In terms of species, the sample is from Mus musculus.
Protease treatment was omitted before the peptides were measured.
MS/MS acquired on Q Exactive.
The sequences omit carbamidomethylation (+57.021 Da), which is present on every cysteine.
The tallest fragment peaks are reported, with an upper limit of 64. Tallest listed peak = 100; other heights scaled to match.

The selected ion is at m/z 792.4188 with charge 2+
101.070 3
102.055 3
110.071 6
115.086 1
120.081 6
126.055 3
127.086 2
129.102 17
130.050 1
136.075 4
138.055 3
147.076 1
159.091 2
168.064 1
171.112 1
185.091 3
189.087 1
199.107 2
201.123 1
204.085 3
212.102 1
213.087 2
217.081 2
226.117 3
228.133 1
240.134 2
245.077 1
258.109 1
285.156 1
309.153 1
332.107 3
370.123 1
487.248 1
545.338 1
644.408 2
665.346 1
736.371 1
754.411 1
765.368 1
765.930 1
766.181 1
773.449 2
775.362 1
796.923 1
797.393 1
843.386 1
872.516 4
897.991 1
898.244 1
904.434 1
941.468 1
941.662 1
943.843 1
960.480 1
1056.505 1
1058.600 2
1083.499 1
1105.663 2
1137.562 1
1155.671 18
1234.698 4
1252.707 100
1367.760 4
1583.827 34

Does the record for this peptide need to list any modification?
No, none to report.

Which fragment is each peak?
y4 545.338, y5 644.408, y6 773.449, y7 872.516, y10 1155.671, y11 1252.707, y12 1367.760, b2 217.081, b3 332.107, y1-H2O 130.050, y11-H2O 1234.698, a2 189.087, parent 1583.827, internal PS 185.091, internal DP 213.087, internal ED 245.077, immonium E 102.055

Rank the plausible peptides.
SEDPPSVVEVRKLE - 99%

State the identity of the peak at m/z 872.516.
At m/z 872.516: y7, corresponding to the last 7 residues (VEVRKLE), charge 1+.